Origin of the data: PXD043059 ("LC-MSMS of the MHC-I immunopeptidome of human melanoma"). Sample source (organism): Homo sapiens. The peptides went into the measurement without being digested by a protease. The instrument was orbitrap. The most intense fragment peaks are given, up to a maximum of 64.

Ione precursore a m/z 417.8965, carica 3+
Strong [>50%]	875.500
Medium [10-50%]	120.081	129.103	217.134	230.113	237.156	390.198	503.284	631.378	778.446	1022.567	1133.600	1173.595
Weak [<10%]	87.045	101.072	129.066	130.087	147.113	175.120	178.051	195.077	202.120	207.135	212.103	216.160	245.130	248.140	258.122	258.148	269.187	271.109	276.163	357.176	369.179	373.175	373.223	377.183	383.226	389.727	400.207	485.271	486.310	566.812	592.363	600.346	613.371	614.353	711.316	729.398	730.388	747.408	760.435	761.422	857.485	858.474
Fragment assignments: 101.072 immonium Q | 120.081 immonium F | 129.103 y1-H2O | 130.087 y1-NH3 | 147.113 y1 | 202.120 a2 | 212.103 b2-H2O | 217.134 internal-FP-CO | 230.113 b2 | 245.130 internal-FP | 258.148 y2-H2O | 357.176 internal-INE | 373.175 y3-NH3 | 373.223 internal-PFK | 377.183 b3 | 389.727 y6 2+ | 390.198 y3 | 485.271 y4-H2O | 486.310 internal-PFKI | 503.284 y4 | 566.812 y9-H2O 2+ | 613.371 y5-H2O | 614.353 y5-NH3 | 631.378 y5 | 729.398 internal-PFKINE | 760.435 y6-H2O | 761.422 y6-NH3 | 778.446 y6 | 857.485 y7-H2O | 858.474 y7-NH3 | 875.500 y7 | 1022.567 y8 | 1133.600 y9-NH3
Candidates:
1) TQFPFKINEK (almost certain)
Chemical formula: C59H90N14O16 | Matched intensity: 80% | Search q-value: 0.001 | Source protein: Origin recognition complex subunit 3 (ORC3, Q9UBD5) | Protein's organism: Homo sapiens | Observed mass: 1250.668 Da | Residues the ladder does not order: T1-Q2, N8-E9